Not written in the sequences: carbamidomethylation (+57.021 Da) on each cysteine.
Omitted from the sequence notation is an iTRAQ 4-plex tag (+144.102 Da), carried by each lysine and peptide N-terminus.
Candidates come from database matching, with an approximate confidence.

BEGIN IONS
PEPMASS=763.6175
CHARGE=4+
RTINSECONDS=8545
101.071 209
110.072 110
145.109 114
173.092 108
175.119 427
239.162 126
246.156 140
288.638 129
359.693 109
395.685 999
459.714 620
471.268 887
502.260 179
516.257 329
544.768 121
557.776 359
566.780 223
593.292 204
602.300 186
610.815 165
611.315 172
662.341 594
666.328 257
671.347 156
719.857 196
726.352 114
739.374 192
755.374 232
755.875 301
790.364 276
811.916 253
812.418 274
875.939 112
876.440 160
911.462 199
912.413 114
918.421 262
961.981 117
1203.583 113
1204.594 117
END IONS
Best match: CDRVDQLTAQLADLAARGEGES[Phospho]PQAR 99%
PTMs: phosphorylation on S22 | Chemical formula: C118[13C]3H204N40[15N]O47PS | Bond coverage: 10 of 25 | Taxon: Mus musculus
Fragment ions: 395.685: b5++, 471.268: y4, 459.714: b6++, 662.341: y13-H3PO4++, 175.119: y1, 557.776: b8-H2O++, 516.257: b7++, 755.875: y15-H3PO4++ M+1, 790.364: b5, 812.418: y16-H3PO4++ M+1, 918.421: b6, 666.328: b10++, 811.916: y16-H3PO4++, 755.374: y15-H3PO4++, 566.780: b8++, 101.071: Imm-Q, 593.292: b9-H2O++, 911.462: y18-H3PO4++, 719.857: y14-H3PO4++, 602.300: b9++, 876.440: y17-H3PO4++ M+1, 246.156: y2, 288.638: b3++, 1204.594: b9 M+1, 961.981: y19-H3PO4++, 145.109: intact tag, 912.413: y9-H3PO4, 726.352: y7-H3PO4, 1203.583: b9, 875.939: y17-H3PO4++, 173.092: TA internal

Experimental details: Sampled organism(s): Mus musculus. Conditions of this sample: material: primary astrocytes; extract: singly phosphorylated peptides; fraction: 2. Proteolysis was carried out with trypsin. Measurements were performed with Q Exactive as the instrument.